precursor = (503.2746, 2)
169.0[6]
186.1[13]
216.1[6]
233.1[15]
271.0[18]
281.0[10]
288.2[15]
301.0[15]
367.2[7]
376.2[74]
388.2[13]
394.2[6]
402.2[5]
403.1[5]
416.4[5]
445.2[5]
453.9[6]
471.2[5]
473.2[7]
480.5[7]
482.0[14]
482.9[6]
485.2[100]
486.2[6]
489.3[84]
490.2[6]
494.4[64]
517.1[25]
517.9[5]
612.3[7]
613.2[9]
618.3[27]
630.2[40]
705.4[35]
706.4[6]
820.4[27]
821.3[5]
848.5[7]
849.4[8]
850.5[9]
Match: NADSEIK(tmt)
Match confidence: high
Modifications: a TMT 6/10/11-plex tag on K7
Molecular formula: C39[13C]4H73N10[15N]O16
Monoisotopic mass: 1004.5341 Da
Error: +0.5 ppm
Intensity explained: 63%
Backbone bonds with an ion: 5 of 6
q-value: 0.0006
Precursor neutral mass: 1004.535 Da
Stretches of unproven order: N1-A2
Peaks accounted for: {"b2-NH3+": 169.0, "b2+": 186.1, "b3+": 301.0, "y1+": 376.2, "b4+": 388.2, "y2-H2O+": 471.2, "y2+": 489.3, "y2+ M+1": 490.2, "precursor-H2O++": 494.4, "b5+": 517.1, "b5+ M+1": 517.9, "b6-H2O+": 612.3, "b6-NH3+": 613.2, "y3+": 618.3, "b6+": 630.2, "y4+": 705.4, "y4+ M+1": 706.4, "y5+": 820.4, "y5+ M+1": 821.3}

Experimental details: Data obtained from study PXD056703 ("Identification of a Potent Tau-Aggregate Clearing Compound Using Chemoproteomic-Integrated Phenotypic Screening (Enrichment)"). Sample from Homo sapiens. Sample details: strain: SH-SY5Y; material: cell lysate; extract: streptavidin enrichment of probe-labelled proteins. The proteins were cleaved with trypsin. Spectra from Orbitrap Fusion Lumos, fragmentation method CID. Fragment m/z values are accurate only to about 0.5.